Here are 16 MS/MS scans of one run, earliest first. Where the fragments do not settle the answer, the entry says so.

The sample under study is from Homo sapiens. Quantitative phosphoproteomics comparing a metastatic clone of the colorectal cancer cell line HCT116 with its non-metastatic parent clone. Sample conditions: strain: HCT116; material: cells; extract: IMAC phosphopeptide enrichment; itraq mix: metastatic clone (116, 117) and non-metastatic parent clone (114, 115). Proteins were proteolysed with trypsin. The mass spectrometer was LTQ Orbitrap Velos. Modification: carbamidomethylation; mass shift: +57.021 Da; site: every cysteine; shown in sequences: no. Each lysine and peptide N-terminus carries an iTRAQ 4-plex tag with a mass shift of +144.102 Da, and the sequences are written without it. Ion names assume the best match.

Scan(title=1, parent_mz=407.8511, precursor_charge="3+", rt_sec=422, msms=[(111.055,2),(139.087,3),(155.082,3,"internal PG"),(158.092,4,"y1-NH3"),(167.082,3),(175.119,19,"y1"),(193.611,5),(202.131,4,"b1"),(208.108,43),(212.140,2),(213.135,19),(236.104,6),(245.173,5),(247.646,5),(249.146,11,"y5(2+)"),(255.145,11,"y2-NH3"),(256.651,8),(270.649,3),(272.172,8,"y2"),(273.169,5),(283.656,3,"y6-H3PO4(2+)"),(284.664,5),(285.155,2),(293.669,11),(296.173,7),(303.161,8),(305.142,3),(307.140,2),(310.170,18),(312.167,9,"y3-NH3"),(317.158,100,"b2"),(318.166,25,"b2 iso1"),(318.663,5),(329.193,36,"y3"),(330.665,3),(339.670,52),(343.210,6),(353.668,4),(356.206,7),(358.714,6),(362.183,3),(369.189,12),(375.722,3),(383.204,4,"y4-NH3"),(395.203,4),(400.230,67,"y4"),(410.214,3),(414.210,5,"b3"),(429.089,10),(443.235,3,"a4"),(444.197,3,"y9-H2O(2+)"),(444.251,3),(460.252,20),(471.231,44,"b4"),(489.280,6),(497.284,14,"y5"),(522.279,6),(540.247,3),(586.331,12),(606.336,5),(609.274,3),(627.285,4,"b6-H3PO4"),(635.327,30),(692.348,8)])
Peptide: GDPGSS(ph)PAGPR 95%
Mass error: +0.5 ppm; Cleavages seen: 9 of 10; Measured neutral mass: 1220.531 Da

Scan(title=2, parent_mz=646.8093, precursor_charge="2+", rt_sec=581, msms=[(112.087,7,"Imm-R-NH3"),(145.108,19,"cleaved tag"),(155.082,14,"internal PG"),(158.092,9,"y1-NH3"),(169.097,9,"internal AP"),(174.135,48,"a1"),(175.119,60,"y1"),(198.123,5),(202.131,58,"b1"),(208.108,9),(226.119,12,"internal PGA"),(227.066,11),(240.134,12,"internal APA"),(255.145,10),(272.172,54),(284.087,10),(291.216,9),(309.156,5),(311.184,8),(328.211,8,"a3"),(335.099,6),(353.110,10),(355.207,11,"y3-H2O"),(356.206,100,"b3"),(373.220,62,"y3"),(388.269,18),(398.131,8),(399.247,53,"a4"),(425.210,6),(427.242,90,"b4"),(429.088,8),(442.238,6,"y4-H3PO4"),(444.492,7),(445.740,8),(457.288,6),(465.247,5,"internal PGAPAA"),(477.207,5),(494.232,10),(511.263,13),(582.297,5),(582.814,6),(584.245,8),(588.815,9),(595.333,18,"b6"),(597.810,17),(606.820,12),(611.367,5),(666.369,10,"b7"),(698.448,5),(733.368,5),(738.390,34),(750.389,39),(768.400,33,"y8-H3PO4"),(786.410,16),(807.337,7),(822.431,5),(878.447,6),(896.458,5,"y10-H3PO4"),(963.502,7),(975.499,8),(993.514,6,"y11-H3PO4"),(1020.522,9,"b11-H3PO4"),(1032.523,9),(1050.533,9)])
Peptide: GPGAPAASS(ph)PTR 95%
Mass error: -0.2 ppm; Cleavages seen: 7 of 11; Measured neutral mass: 1291.604 Da

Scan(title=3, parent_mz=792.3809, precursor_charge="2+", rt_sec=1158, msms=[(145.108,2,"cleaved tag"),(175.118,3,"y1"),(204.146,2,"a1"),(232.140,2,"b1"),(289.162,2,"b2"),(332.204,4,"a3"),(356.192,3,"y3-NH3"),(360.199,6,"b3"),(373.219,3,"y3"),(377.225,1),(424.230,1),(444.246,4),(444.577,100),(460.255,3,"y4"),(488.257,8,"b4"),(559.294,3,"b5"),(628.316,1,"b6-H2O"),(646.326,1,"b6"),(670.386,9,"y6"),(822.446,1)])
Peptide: SGAQASST(ph)PLSPTR 75%; alternatively SGAQASS(ph)TPLSPTR 20%; alternatively SGAQAS(ph)STPLSPTR 5%
The site of the modification is ambiguous.
Measured neutral mass: 1582.747 Da

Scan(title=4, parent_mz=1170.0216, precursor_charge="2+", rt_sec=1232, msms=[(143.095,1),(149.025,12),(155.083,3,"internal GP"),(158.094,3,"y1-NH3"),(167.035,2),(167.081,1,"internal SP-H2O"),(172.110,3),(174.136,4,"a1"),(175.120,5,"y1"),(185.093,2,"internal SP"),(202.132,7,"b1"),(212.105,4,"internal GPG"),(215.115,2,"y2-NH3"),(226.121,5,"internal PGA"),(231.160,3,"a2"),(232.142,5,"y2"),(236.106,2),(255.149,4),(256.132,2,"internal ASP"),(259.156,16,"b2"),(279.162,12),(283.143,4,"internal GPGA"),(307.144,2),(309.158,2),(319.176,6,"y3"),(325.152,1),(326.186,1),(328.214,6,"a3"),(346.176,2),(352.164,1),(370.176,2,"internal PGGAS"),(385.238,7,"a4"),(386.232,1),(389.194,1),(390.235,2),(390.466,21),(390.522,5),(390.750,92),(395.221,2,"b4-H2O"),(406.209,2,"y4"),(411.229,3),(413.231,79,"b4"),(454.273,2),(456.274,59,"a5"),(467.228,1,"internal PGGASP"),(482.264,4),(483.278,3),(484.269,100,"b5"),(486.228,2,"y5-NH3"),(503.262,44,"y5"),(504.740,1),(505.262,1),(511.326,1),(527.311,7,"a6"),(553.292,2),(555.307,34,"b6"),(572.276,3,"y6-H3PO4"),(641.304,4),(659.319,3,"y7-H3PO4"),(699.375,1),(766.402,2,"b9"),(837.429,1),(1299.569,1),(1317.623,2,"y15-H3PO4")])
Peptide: GGPGAAPGGASPASSSSAASS(ph)PSSGR 85%; alternatively none of these 15%
Mass error: -0.9 ppm; Cleavages seen: 11 of 25; Measured neutral mass: 2338.029 Da

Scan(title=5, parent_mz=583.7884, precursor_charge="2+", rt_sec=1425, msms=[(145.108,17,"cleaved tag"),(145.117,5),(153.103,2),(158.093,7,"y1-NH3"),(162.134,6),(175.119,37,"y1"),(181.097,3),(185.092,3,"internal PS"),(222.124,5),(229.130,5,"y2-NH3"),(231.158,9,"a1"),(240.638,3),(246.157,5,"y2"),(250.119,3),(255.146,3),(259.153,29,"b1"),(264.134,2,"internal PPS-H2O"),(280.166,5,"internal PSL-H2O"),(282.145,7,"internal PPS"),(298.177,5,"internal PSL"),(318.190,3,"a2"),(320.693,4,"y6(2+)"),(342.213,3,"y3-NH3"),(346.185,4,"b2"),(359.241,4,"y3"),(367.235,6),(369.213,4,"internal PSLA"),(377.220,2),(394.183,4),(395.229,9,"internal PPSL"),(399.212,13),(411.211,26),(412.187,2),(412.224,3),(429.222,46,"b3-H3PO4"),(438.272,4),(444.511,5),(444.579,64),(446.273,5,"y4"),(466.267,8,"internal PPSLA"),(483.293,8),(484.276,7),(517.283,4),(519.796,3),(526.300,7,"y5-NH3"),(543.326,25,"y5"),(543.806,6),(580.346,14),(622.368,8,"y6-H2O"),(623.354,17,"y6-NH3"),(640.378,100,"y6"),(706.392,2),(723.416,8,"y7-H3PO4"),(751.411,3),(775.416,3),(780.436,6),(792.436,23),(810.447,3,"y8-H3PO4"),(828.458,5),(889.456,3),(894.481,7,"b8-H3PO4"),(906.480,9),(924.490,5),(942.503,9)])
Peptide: NST(ph)PPSLAR 99%
Mass error: +0.7 ppm; Cleavages seen: 8 of 8; Measured neutral mass: 1165.562 Da

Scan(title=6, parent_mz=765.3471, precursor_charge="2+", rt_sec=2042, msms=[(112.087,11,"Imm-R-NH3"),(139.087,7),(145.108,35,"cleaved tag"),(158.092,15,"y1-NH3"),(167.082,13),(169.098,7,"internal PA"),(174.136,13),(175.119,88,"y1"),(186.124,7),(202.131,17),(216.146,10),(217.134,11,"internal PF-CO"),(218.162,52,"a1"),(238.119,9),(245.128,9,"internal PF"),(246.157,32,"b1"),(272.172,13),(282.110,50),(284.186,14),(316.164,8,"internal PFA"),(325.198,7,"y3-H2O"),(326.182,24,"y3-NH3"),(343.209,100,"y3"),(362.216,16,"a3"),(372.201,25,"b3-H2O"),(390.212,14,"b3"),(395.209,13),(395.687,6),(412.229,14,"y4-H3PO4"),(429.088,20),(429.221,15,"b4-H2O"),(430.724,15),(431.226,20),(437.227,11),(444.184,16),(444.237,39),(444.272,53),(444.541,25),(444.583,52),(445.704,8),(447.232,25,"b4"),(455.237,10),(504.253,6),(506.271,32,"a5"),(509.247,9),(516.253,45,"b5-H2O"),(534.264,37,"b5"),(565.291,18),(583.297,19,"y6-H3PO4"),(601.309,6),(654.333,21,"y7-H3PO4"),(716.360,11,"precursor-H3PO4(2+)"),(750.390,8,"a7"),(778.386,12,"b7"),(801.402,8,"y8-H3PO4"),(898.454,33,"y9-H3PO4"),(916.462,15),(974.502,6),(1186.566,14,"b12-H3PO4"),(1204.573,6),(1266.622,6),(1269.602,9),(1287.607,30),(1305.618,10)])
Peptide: TGSGSPFAGNS(ph)PAR 99%
Mass error: +0.2 ppm; Cleavages seen: 7 of 13; Measured neutral mass: 1528.680 Da

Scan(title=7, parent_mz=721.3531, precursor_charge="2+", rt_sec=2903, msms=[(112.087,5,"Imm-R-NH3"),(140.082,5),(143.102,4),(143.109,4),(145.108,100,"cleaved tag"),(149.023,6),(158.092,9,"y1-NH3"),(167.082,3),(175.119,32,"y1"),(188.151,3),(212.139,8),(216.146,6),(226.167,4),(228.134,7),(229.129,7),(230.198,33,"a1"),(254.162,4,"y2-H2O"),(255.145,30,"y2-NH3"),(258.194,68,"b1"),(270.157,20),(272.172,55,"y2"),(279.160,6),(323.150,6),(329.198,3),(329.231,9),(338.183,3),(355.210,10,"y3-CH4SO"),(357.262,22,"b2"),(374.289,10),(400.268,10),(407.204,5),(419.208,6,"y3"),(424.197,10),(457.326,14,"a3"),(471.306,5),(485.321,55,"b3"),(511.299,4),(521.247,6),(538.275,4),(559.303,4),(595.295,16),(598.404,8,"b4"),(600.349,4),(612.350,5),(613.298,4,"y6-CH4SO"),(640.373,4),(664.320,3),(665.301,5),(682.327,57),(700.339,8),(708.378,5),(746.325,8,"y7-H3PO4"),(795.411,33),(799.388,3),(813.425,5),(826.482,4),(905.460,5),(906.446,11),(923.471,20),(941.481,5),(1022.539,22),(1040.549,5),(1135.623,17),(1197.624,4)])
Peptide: IVQIS(ph)GNSM(ox)PR 65%; alternatively IVQISGNS(ph)M(ox)PR 30%
The site of the modification is ambiguous.
Measured neutral mass: 1440.692 Da

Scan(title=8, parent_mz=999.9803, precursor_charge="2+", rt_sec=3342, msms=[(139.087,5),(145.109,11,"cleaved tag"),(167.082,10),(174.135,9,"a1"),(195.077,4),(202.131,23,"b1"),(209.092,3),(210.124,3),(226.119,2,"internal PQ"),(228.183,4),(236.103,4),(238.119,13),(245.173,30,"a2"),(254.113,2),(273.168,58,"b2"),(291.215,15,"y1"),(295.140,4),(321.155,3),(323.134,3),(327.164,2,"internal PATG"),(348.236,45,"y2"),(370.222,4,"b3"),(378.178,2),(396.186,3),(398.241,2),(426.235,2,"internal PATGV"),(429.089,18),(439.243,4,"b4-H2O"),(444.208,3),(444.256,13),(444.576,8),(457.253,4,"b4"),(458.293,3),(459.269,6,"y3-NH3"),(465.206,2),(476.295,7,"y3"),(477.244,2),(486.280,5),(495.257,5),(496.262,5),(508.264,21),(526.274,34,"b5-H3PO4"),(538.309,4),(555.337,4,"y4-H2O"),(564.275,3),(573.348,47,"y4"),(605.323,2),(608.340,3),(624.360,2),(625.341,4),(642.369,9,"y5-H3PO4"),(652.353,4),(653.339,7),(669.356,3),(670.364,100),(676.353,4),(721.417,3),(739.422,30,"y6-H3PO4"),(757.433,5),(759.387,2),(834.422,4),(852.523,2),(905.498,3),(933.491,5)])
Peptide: GAPSS(ph)PATGVLPS(ph)PQGK 60%; alternatively GAPSSPAT(ph)GVLPS(ph)PQGK 35%
The site of the modification is ambiguous.
Measured neutral mass: 1997.946 Da

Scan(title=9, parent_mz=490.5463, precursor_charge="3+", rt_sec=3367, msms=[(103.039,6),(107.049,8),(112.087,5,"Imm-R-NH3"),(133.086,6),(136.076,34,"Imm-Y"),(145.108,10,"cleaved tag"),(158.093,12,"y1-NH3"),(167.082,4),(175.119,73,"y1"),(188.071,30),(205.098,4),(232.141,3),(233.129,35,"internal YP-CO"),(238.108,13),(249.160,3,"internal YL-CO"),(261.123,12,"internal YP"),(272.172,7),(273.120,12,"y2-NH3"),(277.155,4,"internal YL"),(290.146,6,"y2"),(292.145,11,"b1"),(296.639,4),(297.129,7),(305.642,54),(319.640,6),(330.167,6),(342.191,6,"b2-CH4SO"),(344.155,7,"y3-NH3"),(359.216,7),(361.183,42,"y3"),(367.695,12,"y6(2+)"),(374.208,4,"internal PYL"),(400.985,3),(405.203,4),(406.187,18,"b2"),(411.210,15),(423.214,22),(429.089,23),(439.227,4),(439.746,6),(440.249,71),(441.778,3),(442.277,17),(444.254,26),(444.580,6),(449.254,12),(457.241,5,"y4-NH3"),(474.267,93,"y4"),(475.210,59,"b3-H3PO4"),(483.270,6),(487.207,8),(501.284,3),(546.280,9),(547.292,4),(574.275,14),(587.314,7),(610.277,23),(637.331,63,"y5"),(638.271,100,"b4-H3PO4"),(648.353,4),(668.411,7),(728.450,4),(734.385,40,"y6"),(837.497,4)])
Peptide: M(ox)NS(ph)YPYLADR 99%
Mass error: -0.6 ppm; Cleavages seen: 8 of 9; Measured neutral mass: 1468.617 Da

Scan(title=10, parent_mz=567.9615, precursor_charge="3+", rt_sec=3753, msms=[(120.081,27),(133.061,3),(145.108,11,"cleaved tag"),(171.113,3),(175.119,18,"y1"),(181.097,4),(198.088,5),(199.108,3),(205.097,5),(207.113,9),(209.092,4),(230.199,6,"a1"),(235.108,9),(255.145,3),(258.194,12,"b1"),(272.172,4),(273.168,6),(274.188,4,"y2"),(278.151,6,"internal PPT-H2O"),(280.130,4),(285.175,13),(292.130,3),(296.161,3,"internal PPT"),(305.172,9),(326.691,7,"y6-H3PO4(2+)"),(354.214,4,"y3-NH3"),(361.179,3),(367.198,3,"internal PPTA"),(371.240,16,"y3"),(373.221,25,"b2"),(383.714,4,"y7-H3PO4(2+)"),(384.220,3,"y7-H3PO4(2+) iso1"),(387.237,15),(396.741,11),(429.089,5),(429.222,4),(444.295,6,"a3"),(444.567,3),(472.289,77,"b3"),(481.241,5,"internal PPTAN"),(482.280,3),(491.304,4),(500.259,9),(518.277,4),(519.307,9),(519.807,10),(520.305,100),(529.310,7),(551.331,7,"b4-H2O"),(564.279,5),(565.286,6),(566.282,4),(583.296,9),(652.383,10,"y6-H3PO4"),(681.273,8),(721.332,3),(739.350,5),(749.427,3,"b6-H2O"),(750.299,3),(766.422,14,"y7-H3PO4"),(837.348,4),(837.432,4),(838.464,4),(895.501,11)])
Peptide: IDVPPTANTPT(ph)PVR 98%
Mass error: +0.4 ppm; Cleavages seen: 6 of 13; Measured neutral mass: 1700.863 Da

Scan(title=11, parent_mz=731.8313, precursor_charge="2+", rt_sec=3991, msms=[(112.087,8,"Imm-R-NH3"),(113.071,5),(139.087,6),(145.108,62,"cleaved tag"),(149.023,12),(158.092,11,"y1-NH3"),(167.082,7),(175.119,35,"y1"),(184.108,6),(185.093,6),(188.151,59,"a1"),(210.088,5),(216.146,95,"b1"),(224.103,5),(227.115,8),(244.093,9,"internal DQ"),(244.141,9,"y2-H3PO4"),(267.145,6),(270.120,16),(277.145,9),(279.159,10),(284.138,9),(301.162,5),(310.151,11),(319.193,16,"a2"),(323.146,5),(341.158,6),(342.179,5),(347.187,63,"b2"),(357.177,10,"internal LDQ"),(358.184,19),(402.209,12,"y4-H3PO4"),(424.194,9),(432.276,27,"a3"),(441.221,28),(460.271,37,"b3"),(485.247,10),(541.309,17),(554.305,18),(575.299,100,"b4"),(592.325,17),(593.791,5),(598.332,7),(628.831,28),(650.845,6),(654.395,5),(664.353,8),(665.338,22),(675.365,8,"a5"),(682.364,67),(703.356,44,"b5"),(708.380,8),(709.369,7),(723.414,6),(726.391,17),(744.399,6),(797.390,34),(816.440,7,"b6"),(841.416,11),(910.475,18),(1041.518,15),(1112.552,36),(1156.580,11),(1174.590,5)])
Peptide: AMLDQLM(ox)GTS(ph)R 90%; alternatively AMLDQLM(ox)GT(ph)SR 10%
The site of the modification is ambiguous.
Mass error: +0.1 ppm; Cleavages seen: 7 of 10; Measured neutral mass: 1461.648 Da

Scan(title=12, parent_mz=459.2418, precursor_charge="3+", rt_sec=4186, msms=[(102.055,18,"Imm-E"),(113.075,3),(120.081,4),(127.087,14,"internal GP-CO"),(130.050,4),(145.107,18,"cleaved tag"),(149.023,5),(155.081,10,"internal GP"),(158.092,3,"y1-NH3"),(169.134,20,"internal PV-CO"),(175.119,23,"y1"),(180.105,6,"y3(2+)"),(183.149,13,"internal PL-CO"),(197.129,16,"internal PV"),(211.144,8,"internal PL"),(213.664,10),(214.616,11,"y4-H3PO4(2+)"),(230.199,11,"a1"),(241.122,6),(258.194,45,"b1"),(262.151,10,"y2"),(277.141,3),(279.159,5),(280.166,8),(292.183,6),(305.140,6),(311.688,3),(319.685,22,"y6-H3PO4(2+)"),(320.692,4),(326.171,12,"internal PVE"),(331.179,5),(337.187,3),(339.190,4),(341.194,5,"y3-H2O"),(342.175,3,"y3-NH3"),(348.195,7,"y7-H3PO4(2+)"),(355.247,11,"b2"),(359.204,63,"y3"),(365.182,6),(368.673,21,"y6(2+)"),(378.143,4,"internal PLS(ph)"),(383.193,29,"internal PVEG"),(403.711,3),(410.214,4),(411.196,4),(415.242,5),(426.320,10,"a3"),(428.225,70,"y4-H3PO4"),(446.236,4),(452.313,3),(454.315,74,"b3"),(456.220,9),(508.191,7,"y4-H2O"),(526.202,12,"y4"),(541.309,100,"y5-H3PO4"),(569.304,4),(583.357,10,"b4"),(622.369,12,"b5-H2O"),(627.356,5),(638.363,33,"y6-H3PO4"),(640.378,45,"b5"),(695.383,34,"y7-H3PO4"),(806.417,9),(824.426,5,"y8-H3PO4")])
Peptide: IPVEGPLS(ph)PSR 99%
Mass error: +0.4 ppm; Cleavages seen: 9 of 10; Measured neutral mass: 1374.704 Da

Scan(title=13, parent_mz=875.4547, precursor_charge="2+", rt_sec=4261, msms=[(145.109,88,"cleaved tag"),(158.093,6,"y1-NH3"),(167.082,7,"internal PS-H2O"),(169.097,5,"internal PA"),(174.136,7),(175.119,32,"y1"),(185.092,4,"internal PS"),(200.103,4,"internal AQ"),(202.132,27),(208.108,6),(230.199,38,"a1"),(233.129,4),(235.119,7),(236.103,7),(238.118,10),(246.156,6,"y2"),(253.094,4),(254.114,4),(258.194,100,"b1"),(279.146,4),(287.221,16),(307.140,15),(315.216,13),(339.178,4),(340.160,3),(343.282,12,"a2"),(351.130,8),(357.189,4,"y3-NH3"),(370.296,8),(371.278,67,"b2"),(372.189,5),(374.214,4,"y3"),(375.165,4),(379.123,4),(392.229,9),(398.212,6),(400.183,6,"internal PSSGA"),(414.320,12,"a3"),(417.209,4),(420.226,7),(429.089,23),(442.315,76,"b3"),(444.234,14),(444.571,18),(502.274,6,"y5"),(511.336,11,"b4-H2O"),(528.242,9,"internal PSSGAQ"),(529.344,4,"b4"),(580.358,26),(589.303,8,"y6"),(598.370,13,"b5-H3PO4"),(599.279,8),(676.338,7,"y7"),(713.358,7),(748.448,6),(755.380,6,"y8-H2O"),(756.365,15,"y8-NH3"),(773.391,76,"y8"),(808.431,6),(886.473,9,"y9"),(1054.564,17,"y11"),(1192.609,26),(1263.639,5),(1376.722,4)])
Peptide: LLASS(ph)PALPSSGAQAR 95%
Mass error: +0.3 ppm; Cleavages seen: 13 of 15; Measured neutral mass: 1748.895 Da

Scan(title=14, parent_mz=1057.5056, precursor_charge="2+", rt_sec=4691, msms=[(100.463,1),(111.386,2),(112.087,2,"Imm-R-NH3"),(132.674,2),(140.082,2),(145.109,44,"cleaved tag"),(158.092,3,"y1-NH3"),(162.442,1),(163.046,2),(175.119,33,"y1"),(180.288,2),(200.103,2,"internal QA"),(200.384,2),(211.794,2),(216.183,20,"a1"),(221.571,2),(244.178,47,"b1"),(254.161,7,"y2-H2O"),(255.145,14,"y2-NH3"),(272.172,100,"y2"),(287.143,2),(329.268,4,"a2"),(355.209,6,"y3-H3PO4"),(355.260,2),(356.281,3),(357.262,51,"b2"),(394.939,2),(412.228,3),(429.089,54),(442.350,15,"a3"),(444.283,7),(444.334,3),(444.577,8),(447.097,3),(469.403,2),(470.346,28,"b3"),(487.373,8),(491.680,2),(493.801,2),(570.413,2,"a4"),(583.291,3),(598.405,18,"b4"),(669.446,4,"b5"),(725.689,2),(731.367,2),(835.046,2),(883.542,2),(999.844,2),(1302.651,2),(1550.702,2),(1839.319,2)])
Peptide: VLLQASQDENFGNTT(ph)PR 90%; alternatively VLLQAS(ph)QDENFGNTTPR 5%
The site of the modification is ambiguous.
Mass error: +0.2 ppm; Cleavages seen: 7 of 16; Measured neutral mass: 2112.997 Da

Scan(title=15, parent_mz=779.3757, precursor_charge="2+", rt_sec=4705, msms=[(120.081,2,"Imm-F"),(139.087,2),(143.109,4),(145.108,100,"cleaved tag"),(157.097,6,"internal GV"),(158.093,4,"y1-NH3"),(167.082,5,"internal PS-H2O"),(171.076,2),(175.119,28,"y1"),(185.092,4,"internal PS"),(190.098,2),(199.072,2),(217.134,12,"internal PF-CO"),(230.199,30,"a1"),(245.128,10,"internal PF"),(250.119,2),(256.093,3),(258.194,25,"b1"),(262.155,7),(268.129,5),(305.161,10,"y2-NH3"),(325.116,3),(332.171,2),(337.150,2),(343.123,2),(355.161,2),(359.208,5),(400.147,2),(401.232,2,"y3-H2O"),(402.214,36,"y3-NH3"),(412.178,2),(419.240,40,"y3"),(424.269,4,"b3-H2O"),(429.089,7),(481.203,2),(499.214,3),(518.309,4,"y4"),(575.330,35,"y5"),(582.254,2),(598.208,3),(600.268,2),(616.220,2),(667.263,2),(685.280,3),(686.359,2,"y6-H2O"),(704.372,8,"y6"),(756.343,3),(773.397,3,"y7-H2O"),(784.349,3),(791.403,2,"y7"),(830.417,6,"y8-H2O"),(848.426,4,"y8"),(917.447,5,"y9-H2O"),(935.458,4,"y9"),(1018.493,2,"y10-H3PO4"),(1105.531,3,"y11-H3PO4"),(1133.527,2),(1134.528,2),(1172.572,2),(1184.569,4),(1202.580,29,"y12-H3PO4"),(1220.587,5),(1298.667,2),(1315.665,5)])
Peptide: LPST(ph)SGSEGVPFR 40%; alternatively LPS(ph)TSGSEGVPFR 35%; alternatively LPSTS(ph)GSEGVPFR 20%
The site of the modification is ambiguous.
Measured neutral mass: 1556.737 Da

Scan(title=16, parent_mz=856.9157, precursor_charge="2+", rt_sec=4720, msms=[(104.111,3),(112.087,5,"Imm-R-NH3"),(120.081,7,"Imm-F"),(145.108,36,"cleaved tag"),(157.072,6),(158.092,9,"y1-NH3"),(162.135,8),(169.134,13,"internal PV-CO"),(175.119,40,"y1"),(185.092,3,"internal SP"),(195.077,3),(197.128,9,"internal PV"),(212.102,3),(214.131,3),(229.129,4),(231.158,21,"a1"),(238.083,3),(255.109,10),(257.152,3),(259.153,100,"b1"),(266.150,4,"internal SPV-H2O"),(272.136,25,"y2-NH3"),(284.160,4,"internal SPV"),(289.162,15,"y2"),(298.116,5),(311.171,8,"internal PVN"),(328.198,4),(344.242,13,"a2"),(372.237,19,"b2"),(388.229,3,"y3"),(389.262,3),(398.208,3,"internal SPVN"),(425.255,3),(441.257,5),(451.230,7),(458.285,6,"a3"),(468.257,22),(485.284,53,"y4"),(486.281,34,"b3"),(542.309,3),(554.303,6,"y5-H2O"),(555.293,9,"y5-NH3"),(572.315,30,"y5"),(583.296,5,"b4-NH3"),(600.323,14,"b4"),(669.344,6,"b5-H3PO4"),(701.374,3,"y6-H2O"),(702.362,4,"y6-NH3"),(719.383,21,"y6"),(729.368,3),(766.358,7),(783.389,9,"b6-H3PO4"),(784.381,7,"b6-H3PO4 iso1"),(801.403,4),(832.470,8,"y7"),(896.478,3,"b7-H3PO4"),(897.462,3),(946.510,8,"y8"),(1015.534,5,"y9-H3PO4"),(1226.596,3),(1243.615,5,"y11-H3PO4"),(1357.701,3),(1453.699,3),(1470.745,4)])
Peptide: NLNNS(ph)NLFSPVNR 99%
Mass error: +0.2 ppm; Cleavages seen: 12 of 12; Measured neutral mass: 1711.817 Da